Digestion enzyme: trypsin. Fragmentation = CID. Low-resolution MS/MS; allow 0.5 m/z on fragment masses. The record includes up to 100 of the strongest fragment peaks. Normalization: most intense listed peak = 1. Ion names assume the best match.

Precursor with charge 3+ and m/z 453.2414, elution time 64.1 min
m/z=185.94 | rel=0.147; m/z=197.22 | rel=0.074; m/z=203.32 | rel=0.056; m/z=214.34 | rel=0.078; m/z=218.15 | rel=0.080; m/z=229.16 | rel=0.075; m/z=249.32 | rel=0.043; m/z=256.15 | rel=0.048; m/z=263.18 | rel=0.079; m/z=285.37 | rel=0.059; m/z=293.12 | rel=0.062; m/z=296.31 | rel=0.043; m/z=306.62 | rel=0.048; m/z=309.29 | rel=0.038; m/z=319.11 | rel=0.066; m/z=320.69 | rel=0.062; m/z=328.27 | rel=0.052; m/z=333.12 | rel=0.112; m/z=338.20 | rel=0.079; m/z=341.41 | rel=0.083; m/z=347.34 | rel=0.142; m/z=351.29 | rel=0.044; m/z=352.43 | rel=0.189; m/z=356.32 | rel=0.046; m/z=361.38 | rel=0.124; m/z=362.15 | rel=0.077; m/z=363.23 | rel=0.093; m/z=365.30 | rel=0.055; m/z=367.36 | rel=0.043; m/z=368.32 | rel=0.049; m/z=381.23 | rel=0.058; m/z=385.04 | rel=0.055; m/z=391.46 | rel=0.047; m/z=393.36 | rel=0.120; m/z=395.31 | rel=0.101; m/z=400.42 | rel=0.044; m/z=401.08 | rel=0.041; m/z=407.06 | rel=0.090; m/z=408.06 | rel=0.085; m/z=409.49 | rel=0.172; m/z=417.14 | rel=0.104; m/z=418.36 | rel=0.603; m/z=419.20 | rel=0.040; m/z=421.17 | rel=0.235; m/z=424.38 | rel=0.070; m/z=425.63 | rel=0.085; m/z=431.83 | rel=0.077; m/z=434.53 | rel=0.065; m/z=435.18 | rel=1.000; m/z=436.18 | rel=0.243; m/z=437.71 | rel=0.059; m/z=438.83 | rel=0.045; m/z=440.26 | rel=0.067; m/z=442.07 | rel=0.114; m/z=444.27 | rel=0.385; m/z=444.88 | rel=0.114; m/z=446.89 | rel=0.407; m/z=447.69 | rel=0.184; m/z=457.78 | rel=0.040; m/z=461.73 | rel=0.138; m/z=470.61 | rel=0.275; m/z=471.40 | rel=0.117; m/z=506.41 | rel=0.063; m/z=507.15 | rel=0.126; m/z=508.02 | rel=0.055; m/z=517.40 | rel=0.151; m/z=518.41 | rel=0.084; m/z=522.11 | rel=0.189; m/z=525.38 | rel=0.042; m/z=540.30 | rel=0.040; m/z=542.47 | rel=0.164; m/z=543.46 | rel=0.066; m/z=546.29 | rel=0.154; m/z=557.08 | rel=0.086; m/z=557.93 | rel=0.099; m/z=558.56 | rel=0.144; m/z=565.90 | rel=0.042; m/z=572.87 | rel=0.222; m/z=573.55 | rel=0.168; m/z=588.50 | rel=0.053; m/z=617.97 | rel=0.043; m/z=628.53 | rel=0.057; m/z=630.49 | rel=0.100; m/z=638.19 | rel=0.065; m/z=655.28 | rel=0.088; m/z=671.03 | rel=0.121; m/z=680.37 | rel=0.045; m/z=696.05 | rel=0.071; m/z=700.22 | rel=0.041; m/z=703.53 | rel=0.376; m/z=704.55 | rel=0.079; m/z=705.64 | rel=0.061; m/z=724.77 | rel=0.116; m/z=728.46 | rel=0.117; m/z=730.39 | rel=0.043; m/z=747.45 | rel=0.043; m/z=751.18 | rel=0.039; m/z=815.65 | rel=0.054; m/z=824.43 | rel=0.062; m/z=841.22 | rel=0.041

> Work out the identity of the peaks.
347.34 y3, 418.36 y4, 517.40 y5, 588.50 y6, 703.53 y7, 352.43 y7^2+, 444.27 y9^2+, 572.87 y11^2+, 214.34 b2, 285.37 b3, 542.47 b5, 197.22 b2-NH3, 525.38 b5-NH3, 419.20 y4 13C, 543.46 b5 13C, 704.55 y7 13C

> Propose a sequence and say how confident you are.
NVAWALDAVAEAK, probability 0.99

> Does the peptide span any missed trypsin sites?
It has none.

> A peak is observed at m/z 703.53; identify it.
The peak at m/z 703.53 is assigned to y7, which represents the last 7 residues (DAVAEAK), charge 1+.

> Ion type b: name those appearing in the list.
b2, b3 and b5.

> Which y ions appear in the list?
y3, y4, y5, y6, y7, y9 and y11.